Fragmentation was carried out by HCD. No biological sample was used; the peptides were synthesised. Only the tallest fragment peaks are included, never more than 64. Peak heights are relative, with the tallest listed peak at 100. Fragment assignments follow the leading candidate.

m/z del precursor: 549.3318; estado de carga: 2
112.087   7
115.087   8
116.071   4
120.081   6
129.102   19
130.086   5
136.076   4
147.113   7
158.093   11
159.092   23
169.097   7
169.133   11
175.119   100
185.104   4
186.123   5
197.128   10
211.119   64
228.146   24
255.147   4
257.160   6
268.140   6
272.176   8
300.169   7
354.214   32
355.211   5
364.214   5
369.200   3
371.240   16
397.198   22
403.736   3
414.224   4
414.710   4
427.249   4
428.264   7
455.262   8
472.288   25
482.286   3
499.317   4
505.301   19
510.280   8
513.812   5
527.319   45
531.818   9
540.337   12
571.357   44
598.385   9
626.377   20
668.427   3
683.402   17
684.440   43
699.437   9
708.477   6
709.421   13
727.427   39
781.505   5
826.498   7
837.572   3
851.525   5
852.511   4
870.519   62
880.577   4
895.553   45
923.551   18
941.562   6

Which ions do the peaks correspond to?
y1 at 175.119 | b2-NH3 at 211.119 | y7 at 870.519 | a8 at 895.553 | y5 at 571.357 | y6 at 684.440 | b6 at 727.427 | y3-NH3 at 354.214 | y4 at 472.288 | b2 at 228.146 | imm W at 159.092 | b3-NH3 at 397.198 | b5 at 626.377 | y8-NH3++ at 505.301 | b8 at 923.551 | y3 at 371.240 | b6-H2O at 709.421 | internal-PV-CO at 169.133 | y1-NH3 at 158.093 | internal-PV at 197.128 | a5 at 598.385 | b4-NH3 at 510.280 | y4-NH3 at 455.262 | internal-WL-CO at 272.176 | imm R-NH3 at 112.087 | internal-WL at 300.169 | y2-NH3 at 257.160 | b6-H2O++ at 355.211 | b6++ at 364.214 | y8++ at 513.812 | y7-H2O at 852.511 | y7-NH3++ at 427.249 | b3 at 414.224 | b7-H2O++ at 403.736

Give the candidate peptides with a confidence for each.
- ARWLVTPVR | 99%